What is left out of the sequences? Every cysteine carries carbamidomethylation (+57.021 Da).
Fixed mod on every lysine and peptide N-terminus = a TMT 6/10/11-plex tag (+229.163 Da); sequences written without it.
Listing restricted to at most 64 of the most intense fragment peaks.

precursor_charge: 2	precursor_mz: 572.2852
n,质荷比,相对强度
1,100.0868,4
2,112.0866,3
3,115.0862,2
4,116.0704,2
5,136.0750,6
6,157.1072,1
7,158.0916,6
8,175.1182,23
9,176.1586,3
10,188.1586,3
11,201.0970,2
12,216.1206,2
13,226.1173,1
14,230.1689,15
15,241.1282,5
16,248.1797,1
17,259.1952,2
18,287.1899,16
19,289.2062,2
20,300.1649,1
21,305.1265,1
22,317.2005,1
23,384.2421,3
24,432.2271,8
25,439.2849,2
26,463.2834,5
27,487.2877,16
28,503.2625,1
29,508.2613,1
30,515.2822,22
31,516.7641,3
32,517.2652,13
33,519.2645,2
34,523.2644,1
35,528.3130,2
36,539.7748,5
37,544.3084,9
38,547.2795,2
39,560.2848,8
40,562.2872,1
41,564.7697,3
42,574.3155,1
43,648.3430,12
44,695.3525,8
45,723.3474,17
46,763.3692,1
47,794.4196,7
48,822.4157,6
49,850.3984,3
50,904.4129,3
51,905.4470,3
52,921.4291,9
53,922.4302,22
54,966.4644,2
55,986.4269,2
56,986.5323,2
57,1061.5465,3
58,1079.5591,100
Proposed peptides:
- SDAGYVM(+15.99)R (99%)
Modified residues: oxidation on M7
Mass error: -3.0 ppm
Cleavages seen: 7 of 7
From protein: Vinculin (NEMVEDRAFT_v1g245872, A7SKI3)
Position in protein: 888-895
Species: Nematostella vectensis
Observed mass: 1142.556 Da
Explained peaks: 112.09: imm. R-NH3; 136.08: imm. Y; 157.11: y1-H2O; 158.09: y1-NH3; 175.12: y1; 230.17: tag ion; 289.21: a1; 305.13: y2-NH3; 317.20: b1; 432.23: b2; 503.26: b3; 560.28: b4; 648.34: y6-CH4SO; 695.35: a5; 723.35: b5; 763.37: y7-CH4SO; 794.42: a6; 822.42: b6; 905.45: b7-CH4SO

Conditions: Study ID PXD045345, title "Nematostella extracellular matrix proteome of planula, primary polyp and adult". The sample under study is from Nematostella vectensis. Sample details: material: decellularized mesoglea (extracellular matrix). Proteolysis: trypsin. For these measurements the instrument was Q Exactive.